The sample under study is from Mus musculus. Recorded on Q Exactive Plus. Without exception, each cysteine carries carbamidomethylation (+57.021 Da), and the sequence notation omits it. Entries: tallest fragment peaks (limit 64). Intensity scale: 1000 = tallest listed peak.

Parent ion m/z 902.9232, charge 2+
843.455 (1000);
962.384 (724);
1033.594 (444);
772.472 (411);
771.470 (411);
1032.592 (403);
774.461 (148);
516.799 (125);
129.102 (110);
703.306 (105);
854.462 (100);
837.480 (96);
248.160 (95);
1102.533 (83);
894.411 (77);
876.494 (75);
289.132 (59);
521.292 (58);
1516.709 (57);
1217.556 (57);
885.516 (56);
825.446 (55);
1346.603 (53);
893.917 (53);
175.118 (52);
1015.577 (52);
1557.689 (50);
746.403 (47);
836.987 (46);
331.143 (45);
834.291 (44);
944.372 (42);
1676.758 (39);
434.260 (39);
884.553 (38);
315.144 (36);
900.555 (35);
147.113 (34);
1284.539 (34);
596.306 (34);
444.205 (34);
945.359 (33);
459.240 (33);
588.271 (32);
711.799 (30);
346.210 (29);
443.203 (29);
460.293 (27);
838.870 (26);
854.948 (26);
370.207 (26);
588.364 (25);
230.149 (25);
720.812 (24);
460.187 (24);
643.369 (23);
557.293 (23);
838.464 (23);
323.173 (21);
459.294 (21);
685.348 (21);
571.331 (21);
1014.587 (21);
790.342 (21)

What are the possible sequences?
KCGLEDSGDPPQSSVTK
Conf.: 0.99

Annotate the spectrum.
- 129.102: y_1-H2O
- 147.113: y_1
- 230.149: y_2-H2O
- 248.160: y_2
- 289.132: b_2
- 323.173: int. PPQ
- 331.143: int. CGL
- 434.260: y_4
- 459.240: b_4
- 460.187: int. CGLE
- 521.292: y_5
- 596.306: int. PPQSSV
- 703.306: b_6
- 720.812: b_14-H2O++
- 746.403: y_7
- 790.342: b_7
- 825.446: y_8-H2O
- 838.870: y_16++
- 843.455: y_8
- 893.917: prec-H2O++
- 894.411: prec-NH3++
- 944.372: b_9-H2O
- 945.359: b_9-NH3
- 962.384: b_9
- 1102.533: y_11
- 1217.556: y_12
- 1284.539: b_12
- 1346.603: y_13
- 1516.709: y_15
- 1557.689: b_15

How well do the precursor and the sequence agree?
+0.5 ppm, based on a calculated m/z of 902.9227.

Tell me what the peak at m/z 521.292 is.
That's y_5 at m/z 521.292, in other words the last 5 residues (SSVTK), charge 1+.

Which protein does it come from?
Zinc finger CCCH domain-containing protein 11A (Zc3h11a, Q6NZF1), residues 498 to 514.